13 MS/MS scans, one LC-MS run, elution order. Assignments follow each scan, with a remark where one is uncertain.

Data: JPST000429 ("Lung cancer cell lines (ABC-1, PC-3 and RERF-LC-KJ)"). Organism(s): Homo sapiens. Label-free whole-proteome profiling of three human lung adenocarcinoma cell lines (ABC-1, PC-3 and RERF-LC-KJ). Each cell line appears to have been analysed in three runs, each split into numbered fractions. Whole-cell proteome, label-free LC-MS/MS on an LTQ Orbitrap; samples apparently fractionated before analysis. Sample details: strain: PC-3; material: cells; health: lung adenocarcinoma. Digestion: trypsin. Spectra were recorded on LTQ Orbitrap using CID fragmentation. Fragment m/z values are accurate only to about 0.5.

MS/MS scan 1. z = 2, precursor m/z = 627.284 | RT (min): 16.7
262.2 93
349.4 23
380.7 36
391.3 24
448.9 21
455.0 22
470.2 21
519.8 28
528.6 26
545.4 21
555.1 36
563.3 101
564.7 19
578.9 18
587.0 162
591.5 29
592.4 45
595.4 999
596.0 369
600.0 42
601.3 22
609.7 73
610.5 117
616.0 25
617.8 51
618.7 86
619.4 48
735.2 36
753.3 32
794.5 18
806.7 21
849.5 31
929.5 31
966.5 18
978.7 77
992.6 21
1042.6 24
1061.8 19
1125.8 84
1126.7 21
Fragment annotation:
y2 262.2
y3 391.3
y7 849.5
y9 1125.8
y9^2 563.3
b8 992.6
p-18^2 618.7
y9 13C 1126.7
Proposed sequence: KM[+15.9949]ENC[+71.0371]LGESR
Match confidence: probable, 90%
Not ruled out: none

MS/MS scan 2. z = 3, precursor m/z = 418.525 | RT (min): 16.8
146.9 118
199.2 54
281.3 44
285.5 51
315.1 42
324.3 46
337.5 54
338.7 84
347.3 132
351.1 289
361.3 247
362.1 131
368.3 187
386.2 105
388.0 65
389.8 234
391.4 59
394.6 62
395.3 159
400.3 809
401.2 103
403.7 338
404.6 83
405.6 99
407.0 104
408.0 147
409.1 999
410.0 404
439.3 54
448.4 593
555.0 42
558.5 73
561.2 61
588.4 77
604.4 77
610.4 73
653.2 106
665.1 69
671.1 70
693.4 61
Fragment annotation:
y3 391.4
y4 448.4
y5 561.2
y5^2 281.3
y6^2 368.3
b5 693.4
b5^2 347.3
b6^2 403.7
Proposed sequence: KM[+15.9949]ENC[+71.0371]LGESR
Match confidence: probable, 90%
Not ruled out: none

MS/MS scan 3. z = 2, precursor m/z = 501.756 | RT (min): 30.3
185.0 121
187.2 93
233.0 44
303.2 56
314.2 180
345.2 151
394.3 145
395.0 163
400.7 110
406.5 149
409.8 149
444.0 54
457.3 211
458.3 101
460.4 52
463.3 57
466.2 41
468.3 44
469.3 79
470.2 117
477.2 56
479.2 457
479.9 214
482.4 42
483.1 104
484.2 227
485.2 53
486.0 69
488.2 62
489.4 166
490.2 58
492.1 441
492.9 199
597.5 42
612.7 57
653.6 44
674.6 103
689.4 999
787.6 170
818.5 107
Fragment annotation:
y3 406.5
y6 689.4
y6^2 345.2
y7 818.5
y7^2 409.8
b2 185.0
b3 314.2
b6 597.5
y4-17 488.2
Proposed sequence: IAEPSVC[+71.0371]GR
Match confidence: probable, 90%
Not ruled out: none

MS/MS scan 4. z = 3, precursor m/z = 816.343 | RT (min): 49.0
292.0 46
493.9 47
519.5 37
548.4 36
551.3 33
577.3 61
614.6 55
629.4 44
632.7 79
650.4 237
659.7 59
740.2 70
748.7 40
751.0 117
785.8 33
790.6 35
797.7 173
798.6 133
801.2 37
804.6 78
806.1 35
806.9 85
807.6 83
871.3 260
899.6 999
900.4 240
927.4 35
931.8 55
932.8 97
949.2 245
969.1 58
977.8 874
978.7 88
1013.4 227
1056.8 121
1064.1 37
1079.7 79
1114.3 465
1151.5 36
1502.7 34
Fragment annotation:
y5 577.3
y13^2 740.2
y16^2 899.6
y17^2 949.2
y18^2 977.8
y19^2 1013.4
y20^2 1056.8
y21^2 1114.3
b6 551.3
b7 650.4
b21^2 1064.1
y14^2 or y22^3 797.7
b17^2 or y15^2 871.3
Proposed sequence: GYDSAGVGFDGGNDKDWEANAC[+71.0371]K
Match confidence: probable, 90%
Not ruled out: none

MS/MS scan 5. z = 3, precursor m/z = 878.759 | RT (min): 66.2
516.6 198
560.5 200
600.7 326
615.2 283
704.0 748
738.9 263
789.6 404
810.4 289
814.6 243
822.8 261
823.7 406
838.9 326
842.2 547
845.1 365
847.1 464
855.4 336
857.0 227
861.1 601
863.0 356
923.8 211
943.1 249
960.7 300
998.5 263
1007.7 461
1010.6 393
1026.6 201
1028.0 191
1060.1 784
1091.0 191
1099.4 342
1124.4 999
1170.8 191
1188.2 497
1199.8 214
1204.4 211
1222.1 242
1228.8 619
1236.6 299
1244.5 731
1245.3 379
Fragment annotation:
y6 789.6
y11^2 704.0
b8 998.5
b9 1099.4
b14^2 842.2
b15^2 923.8
b16^2 1010.6
b17^2 1060.1
b18^2 1124.4
b19^2 1188.2
b20^2 1244.5
y5 or b10^2 615.2
Proposed sequence: RGFEVVYM[+15.9949]TEPIDEYC[+71.0371]VQQLK
Match confidence: probable, 90%
Not ruled out: none

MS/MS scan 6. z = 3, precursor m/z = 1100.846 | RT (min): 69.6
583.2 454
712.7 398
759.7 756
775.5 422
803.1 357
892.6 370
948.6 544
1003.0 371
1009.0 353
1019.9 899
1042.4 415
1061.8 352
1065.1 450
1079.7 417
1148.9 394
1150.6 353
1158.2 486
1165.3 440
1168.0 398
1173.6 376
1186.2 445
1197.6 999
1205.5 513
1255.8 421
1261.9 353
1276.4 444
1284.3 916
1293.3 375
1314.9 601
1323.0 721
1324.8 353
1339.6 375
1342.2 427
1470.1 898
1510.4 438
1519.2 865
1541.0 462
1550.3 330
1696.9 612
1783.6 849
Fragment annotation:
y8 948.6
y9 1061.8
y11 1205.5
y15^2 803.1
y23^2 1255.8
b16 1696.9
b17 1783.6
b17^2 892.6
b15-18^2 775.5
b23-18^2 1168.0
b26-18^2 1339.6
b29-18^2 1519.2
y24^2 or b25^2 1284.3
Proposed sequence: ELAGTM[Oxidation]DGEGTLFQTESPQSGSILTEETEVK
Match confidence: probable, 90%
Not ruled out: none

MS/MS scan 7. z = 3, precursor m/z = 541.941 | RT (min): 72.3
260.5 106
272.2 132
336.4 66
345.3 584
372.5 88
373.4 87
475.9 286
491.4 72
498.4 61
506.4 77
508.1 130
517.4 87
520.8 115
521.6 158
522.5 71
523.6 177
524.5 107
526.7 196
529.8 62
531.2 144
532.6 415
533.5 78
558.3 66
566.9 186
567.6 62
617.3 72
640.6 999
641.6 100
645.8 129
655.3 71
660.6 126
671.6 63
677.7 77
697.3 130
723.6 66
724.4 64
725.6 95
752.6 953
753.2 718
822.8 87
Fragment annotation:
y2 272.2
y4 508.1
y5^2 336.4
y8^2 531.2
y9^2 566.9
y10^2 640.6
y11^2 697.3
b3 345.3
y12^2 or b12^2 725.6
Proposed sequence: C[+71.0371]GIFAYLNYHVPR
Match confidence: probable, 90%
Not ruled out: none

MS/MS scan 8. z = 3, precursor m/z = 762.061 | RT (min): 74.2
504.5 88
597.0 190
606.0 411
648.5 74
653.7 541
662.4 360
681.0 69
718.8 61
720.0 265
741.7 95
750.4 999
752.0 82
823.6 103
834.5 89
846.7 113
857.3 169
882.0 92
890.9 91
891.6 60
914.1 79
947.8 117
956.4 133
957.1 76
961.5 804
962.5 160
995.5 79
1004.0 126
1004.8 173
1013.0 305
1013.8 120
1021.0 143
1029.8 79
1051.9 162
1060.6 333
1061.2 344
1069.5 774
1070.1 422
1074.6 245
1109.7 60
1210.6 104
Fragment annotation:
y7 961.5
y8 1074.6
y15^2 947.8
b7 857.3
b10 1210.6
b10^2 606.0
b11^2 662.4
b14^2 891.6
b16^2 1013.0
b10-18^2 597.0
b17^2 or y17^2 1069.5
y7 13C 962.5
Proposed sequence: FNEFMTSKPKIHC[+71.0371]FRSLK
Match confidence: possible, 40%
Not ruled out: IITHPNFNGNTLDNDIMLIK with an M+1 precursor (unlikely, 25%)
The evidence is split between these peptides.

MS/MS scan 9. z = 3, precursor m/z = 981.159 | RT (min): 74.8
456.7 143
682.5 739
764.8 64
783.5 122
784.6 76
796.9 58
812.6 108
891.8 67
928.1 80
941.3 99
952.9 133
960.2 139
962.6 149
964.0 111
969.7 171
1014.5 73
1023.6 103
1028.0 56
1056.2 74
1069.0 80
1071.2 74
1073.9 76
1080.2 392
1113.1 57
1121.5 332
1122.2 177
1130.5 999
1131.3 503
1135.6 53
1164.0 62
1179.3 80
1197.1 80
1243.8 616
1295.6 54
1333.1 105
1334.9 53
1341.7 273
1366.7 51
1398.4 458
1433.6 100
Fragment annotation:
y6 682.5
b7^2 456.7
b13^2 812.6
b18^2 1130.5
b19^2 1179.3
b20^2 1243.8
b22^2 1341.7
b23^2 1398.4
b15-18^2 941.3
b16-18^2 1014.5
y7 or b6 783.5
b16^2 or b8-17 1023.6
b17^2 or y18^2 1080.2
Proposed sequence: QHFIQEEQILEIDC[+71.0371]TM[+15.9949]LTPEPVLK
Match confidence: probable, 90%
Not ruled out: none

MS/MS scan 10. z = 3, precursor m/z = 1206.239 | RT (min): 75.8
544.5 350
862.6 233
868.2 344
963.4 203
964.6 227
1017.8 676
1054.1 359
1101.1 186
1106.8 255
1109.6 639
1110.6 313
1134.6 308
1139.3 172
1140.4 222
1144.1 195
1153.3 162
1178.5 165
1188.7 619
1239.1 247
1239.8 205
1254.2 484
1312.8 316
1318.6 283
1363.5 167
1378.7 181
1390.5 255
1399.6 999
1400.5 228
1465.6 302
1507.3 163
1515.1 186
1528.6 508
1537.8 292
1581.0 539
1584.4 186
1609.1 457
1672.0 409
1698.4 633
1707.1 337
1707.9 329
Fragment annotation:
y6 544.5
y9 862.6
y10 963.4
y13 1312.8
y14 1399.6
y25^2 1239.1
y28^2 1390.5
y32^3 1054.1
y33^2 1609.1
y34^3 1106.8
b18^2 868.2
b21^2 1017.8
b23^2 1109.6
b24^2 1153.3
b26^2 1254.2
b29^2 1465.6
b34^2 1672.0
b27-18^2 1318.6
b31-18^2 1528.6
y14 13C 1400.5
Proposed sequence: EGITGPPADSSKPIGPDDAIDALSSDFTC[+71.0371]GSPTAAGK
Match confidence: probable, 90%
Not ruled out: none

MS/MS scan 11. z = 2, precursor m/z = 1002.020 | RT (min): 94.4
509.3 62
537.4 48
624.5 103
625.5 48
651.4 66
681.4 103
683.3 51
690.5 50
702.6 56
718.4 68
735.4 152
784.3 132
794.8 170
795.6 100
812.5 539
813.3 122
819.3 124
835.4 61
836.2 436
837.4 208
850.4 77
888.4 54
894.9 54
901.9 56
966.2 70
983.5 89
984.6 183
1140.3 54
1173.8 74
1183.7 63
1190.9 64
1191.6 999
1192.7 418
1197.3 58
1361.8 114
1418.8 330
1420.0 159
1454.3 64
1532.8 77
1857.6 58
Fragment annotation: none
Proposed sequence: no peptide assigned

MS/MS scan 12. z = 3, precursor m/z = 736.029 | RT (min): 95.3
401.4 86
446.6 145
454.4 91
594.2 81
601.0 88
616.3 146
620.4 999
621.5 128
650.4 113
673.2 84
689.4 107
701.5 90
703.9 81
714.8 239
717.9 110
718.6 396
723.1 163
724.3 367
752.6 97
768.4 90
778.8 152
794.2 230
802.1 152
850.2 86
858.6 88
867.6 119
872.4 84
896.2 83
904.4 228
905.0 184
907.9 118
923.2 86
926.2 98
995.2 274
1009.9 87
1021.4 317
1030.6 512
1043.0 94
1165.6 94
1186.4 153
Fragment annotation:
y4 446.6
y5 620.4
y7 778.8
y8^2 454.4
b10^2 594.2
b11^2 650.4
b14^2 794.2
b17^2 995.2
b18^2 1030.6
y6-18 689.4
y5 13C 621.5
Proposed sequence: QIFETIYYGALEASC[+71.0371]DLAK
Match confidence: probable, 90%
Not ruled out: none

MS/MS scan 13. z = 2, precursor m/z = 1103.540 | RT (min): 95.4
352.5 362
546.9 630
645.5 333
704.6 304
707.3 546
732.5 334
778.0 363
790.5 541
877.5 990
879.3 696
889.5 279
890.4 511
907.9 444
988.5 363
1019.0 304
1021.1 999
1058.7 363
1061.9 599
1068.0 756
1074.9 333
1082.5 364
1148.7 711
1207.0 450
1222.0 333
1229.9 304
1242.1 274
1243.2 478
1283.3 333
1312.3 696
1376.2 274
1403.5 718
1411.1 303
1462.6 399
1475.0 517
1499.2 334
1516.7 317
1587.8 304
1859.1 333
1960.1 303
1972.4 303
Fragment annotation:
y6 707.3
y11 1148.7
y13 1475.0
y14 1587.8
b6 732.5
b8 1058.7
y8-18 889.5
b7-18 877.5
Proposed sequence: QIFETIYYGALEASC[+71.0371]DLAK
Match confidence: probable, 90%
Not ruled out: none